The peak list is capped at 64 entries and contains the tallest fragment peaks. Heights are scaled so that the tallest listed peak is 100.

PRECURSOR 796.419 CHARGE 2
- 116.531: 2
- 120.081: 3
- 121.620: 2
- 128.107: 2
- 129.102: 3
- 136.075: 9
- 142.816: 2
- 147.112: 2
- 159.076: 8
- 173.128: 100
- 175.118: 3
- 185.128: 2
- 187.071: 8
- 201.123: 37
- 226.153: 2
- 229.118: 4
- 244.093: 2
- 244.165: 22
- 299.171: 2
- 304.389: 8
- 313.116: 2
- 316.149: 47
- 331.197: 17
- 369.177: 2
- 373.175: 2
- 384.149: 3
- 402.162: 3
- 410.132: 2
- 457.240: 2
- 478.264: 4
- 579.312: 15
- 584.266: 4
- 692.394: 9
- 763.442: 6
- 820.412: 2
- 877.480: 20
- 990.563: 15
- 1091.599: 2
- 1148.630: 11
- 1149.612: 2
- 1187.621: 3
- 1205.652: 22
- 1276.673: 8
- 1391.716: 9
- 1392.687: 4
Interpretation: SLDAGGTINALTFSPK
ID confidence: very high, 99%
Competing matches: none
Elemental formula: C70H114N18O24
Calculated mass: 1590.8253 Da
Bonds covered: 14 of 15
Protein: Guanine nucleotide-binding protein subunit beta-like protein (PCOR1329_LOCUS7488, A0ABN9Q397)
Residues: 256-271
Peptide ends: one end was not made by the enzyme
Peak labels: 120.081 [immonium F] | 129.102 [y1-H2O] | 147.112 [y1] | 159.076 [int(GT)] | 173.128 [a2] | 185.128 [int(AL)] | 187.071 [int(DA)] | 201.123 [b2] | 226.153 [y2-H2O] | 229.118 [int(LD)] | 244.093 [int(DAG)] | 244.165 [y2] | 299.171 [int(INA)] | 316.149 [b3] | 331.197 [y3] | 369.177 [b4-H2O] | 478.264 [y4] | 579.312 [y5] | 584.266 [b7-H2O] | 692.394 [y6] | 763.442 [y7] | 877.480 [y8] | 990.563 [y9] | 1091.599 [y10] | 1148.630 [y11] | 1205.652 [y12] | 1391.716 [y14]

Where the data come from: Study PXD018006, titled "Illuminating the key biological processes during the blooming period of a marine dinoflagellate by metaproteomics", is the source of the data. The analysed material came from Prorocentrum donghaiense. Metaproteomic comparison of field-collected cells of the bloom-forming marine dinoflagellate Prorocentrum donghaiense at non-bloom, mid-bloom and late-bloom stages, asking how high biomass growth is sustained under low CO2 and inorganic nutrients. The deposited runs appear to be high-pH fractions of peptide samples. Cleavage enzyme: trypsin. Spectra from Q Exactive HF, fragmentation method HCD.